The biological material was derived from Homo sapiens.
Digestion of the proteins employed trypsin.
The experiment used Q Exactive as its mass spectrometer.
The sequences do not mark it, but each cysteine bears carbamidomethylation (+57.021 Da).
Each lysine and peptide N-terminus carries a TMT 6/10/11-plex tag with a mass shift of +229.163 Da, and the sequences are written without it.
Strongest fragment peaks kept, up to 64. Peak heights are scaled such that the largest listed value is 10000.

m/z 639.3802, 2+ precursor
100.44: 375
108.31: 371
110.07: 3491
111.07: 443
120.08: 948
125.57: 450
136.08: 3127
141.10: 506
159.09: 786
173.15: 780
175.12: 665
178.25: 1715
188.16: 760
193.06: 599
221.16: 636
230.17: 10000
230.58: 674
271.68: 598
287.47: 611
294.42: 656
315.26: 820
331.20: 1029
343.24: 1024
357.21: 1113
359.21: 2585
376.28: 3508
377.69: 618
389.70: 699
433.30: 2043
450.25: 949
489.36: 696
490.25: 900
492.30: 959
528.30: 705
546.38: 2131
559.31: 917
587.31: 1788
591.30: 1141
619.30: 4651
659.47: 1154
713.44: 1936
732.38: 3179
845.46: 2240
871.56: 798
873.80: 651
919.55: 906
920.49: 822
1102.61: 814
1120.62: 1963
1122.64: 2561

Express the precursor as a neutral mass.
From (m/z − 1.00728) × 2 we get 1276.746 Da.

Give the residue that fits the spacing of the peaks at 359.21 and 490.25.
Peak-to-peak difference 131.04; matches methionine (M), residue mass 131.04.

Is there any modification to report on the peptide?
No, nothing to report.

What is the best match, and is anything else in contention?
EMELLGK
P(correct): 99%

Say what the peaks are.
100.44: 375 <none>
108.31: 371 <none>
110.07: 3491 <none>
111.07: 443 <none>
120.08: 948 <none>
125.57: 450 <none>
136.08: 3127 <none>
141.10: 506 <none>
159.09: 786 <none>
173.15: 780 <none>
175.12: 665 <none>
178.25: 1715 <none>
188.16: 760 <none>
193.06: 599 <none>
221.16: 636 <none>
230.17: 10000 <cleaved tag>
230.58: 674 <none>
271.68: 598 <none>
287.47: 611 <none>
294.42: 656 <none>
315.26: 820 <none>
331.20: 1029 <none>
343.24: 1024 <none>
357.21: 1113 <none>
359.21: 2585 <b1>
376.28: 3508 <y1>
377.69: 618 <none>
389.70: 699 <none>
433.30: 2043 <y2>
450.25: 949 <none>
489.36: 696 <none>
490.25: 900 <b2>
492.30: 959 <none>
528.30: 705 <none>
546.38: 2131 <y3>
559.31: 917 <none>
587.31: 1788 <none>
591.30: 1141 <a3>
619.30: 4651 <b3>
659.47: 1154 <y4>
713.44: 1936 <none>
732.38: 3179 <b4>
845.46: 2240 <b5>
871.56: 798 <none>
873.80: 651 <none>
919.55: 906 <y6>
920.49: 822 <none>
1102.61: 814 <none>
1120.62: 1963 <none>
1122.64: 2561 <none>

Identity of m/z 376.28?
mz=376.28; ion=y1; description=the last residue (K), charge 1+

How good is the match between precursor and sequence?
m/z calculated: 639.3806. Resulting error: -0.6 ppm.

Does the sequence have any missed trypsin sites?
Zero missed sites.

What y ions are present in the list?
y1, y2, y3, y4 and y6.